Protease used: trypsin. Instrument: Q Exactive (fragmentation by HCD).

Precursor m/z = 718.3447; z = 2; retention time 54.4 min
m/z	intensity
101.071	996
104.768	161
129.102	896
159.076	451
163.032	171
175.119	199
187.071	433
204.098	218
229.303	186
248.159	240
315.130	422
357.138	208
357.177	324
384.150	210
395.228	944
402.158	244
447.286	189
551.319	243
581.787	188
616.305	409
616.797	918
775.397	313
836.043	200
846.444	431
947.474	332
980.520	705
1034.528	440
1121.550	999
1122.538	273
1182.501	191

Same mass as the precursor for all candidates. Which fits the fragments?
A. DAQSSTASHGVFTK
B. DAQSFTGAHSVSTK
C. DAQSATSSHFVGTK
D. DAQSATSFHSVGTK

A, i.e. DAQSSTASHGVFTK. Match counts for b and y ions: 10 for A, 6 for B, 8 for C and 7 for D.

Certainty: high
Fragment annotation:
| m/z | ion |
|---|---|
| 101.07 | immonium Q |
| 129.10 | y1-H2O |
| 159.08 | a2 |
| 187.07 | b2 |
| 248.16 | y2 |
| 315.13 | b3 |
| 384.15 | b4-H2O |
| 395.23 | y3 |
| 402.16 | b4 |
| 551.32 | y5 |
| 616.31 | y12-H2O^2+ |
| 616.80 | y12-NH3^2+ |
| 775.40 | y7 |
| 846.44 | y8 |
| 1034.53 | y10 |
| 1121.55 | y11 |